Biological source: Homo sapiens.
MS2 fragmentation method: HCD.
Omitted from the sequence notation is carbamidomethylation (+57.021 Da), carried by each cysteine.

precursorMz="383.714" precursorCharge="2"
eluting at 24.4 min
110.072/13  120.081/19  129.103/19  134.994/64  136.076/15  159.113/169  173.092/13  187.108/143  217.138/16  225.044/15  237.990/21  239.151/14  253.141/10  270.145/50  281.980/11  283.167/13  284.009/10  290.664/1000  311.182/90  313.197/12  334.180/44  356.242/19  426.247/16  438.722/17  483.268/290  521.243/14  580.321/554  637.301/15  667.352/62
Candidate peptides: {"VSPGRPPG": "high, 99%"}
Chemical formula: C33H55N11O10 | Bonds covered: 6 of 7 | Protein match: UPF0461 protein C5orf24 (C5orf24, Q7Z6I8) | Protein positions: 136-143 | Organism: Homo sapiens | Measured neutral mass: 765.413 Da | Order taken from the database: P7-G8
Explained peaks: 290.664 = y6 2+ | 580.321 = y6 | 483.268 = y5 | 159.113 = a2 | 187.108 = b2 | 311.182 = internal-PGR | 667.352 = y7 | 270.145 = y3 | 334.180 = y7 2+ | 426.247 = y4 | 173.092 = y2